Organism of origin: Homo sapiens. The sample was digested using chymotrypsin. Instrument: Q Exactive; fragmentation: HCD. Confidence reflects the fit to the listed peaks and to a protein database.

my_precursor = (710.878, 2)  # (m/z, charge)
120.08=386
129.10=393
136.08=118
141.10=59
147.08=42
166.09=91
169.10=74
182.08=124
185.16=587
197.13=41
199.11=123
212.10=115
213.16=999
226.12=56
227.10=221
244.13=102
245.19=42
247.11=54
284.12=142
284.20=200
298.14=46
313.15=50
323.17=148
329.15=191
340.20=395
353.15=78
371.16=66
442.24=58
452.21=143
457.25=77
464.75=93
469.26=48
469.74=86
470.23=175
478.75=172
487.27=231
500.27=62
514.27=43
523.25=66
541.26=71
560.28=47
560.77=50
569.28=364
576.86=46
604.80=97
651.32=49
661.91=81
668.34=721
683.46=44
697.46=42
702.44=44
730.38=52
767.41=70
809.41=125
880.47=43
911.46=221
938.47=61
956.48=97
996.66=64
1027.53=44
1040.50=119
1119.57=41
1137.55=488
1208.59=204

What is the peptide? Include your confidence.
{"VLAPEGSVPNKFY": 0.99}

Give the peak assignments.
182.08	y1+
329.15	y2+
457.25	y3+
668.34	y5+
767.41	y6+
911.46	y8+
1040.50	y9+
1137.55	y10+
569.28	y10++
1208.59	y11+
604.80	y11++
213.16	b2+
284.20	b3+
560.28	y10-H2O++
560.77	y10-NH3++
185.16	a2+
141.10	internal AP-CO
169.10	internal AP
197.13	internal VP
199.11	internal PE-CO
212.10	internal PN
226.12	internal GSV-H2O
227.10	internal PE
244.13	internal GSV
284.12	internal PEG
298.14	internal APE
340.20	internal PNK
371.16	internal PEGS
470.23	internal PEGSV
487.27	internal PNKF
120.08	imm(F)
136.08	imm(Y)

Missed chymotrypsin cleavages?
2, on the C-terminal side of L2 and F12.

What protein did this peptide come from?
Ras GTPase-activating protein-binding protein 2 (G3BP2, Q9UN86), residues 113 to 125.